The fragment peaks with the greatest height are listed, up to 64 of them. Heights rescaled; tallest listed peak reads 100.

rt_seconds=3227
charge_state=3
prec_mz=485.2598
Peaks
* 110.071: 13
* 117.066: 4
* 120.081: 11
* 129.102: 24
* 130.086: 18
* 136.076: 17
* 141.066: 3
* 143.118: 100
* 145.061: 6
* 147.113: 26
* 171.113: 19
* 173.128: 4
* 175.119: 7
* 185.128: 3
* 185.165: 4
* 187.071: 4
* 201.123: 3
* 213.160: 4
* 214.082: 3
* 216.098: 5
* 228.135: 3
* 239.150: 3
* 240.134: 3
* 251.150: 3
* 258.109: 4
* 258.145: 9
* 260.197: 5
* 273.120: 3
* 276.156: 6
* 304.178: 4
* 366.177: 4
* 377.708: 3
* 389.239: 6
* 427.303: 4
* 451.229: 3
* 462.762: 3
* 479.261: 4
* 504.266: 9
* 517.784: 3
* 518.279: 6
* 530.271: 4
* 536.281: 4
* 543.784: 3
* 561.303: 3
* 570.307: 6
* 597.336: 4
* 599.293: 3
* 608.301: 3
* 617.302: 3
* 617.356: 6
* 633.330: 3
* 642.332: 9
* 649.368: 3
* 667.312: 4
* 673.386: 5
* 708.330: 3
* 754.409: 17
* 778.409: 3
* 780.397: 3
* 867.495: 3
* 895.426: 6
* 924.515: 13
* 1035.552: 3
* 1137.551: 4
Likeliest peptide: GLGSSQGIHIDIEK, very high
PTMs: none | Intensity explained: 70% | Neutral mass: 1452.758 Da | Stretches of unproven order: G1-L2, S5-Q6
Annotation: 110.07: imm(H), 117.07: int(GS-CO), 129.10: y1-H2O, 130.09: y1-NH3, 143.12: a2, 145.06: int(GS), 147.11: y1, 171.11: b2, 216.10: int(SQ), 228.14: b3, 251.15: int(IH), 258.15: y2-H2O, 273.12: int(SQG), 276.16: y2, 366.18: int(HID), 377.71: y6++, 389.24: y3, 462.76: y8++, 479.26: parent-H2O+++, 504.27: y4, 517.78: y9-H2O++, 518.28: y9-NH3++, 561.30: y10-H2O++, 570.31: y10++, 617.36: y5, 633.33: y12-H2O++, 642.33: y12++, 754.41: y6, 867.50: y7, 924.52: y8, 1035.55: y9-NH3

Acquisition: The protease used was trypsin. Setup: Orbitrap Exploris 480, HCD.